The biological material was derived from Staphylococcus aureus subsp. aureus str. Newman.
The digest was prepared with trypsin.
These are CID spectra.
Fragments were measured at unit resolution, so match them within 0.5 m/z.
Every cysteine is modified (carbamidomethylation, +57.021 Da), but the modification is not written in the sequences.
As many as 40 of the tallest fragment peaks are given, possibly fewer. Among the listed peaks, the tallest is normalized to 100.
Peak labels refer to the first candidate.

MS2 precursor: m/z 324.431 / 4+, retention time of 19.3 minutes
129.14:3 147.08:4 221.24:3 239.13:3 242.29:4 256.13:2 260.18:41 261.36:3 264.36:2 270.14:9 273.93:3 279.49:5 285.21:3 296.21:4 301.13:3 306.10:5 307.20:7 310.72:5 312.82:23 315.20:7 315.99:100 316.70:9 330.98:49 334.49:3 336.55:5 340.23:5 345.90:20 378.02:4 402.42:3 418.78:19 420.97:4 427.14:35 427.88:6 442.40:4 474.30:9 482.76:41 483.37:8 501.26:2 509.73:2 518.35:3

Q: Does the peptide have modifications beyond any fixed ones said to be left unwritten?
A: No.

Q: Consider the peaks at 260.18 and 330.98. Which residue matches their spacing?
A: The spacing of 70.80 matches alanine (A), whose residue mass is 71.04.

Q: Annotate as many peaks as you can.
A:
ion	m/z
y1	147.08
y2	260.18
y3	330.98
b2	270.14
b6^2	418.78
b7^2	482.76
b5-H2O^2 or b8^3	345.90

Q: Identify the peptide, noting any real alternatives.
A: IRDHWQQALK
Estimated probability: 99%

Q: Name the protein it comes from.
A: YhaN AAA domain-containing protein (NWMN_1735, A0A0H3K8Z9), residues 547 to 556.

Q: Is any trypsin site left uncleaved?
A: 1, after R2.

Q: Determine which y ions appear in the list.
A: y1, y2 and y3.